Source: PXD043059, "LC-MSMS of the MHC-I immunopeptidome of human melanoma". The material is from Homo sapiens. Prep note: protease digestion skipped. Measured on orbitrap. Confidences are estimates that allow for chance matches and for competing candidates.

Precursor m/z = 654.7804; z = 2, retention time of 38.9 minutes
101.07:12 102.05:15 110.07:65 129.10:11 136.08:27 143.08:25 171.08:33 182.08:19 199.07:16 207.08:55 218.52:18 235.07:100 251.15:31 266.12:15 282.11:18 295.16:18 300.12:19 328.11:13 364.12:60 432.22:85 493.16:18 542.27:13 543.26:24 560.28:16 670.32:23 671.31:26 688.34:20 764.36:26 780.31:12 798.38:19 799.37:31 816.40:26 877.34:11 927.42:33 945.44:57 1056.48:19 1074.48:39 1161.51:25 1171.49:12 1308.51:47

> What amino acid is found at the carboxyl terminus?
The residue is tyrosine (Y).

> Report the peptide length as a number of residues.
Number of residues: 10.

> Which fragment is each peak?
* 235.07 = b2
* 432.22 = y3
* 110.07 = Imm-H
* 364.12 = b3
* 945.44 = y7
* 207.08 = a2
* 1074.48 = y8
* 171.08 = b2-CH4SO
* 927.42 = y7-H2O
* 799.37 = y6-NH3
* 251.15 = internal HL
* 136.08 = Imm-Y
* 671.31 = y5-NH3
* 816.40 = y6
* 1161.51 = y9
* 543.26 = y4-NH3
* 688.34 = y5
* 300.12 = b3-CH4SO
* 1056.48 = y8-H2O
* 182.08 = y1
* 295.16 = y2
* 493.16 = b4
* 560.28 = y4
* 102.05 = Imm-E
* 266.12 = internal QH
* 542.27 = y4-H2O
* 101.07 = Imm-Q
* 877.34 = b7

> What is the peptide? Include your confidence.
{"M(+15.99)SEEQQQHLY": 0.99}

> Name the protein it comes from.
A-kinase anchor protein 6 (AKAP6, Q13023), residues 990 to 999.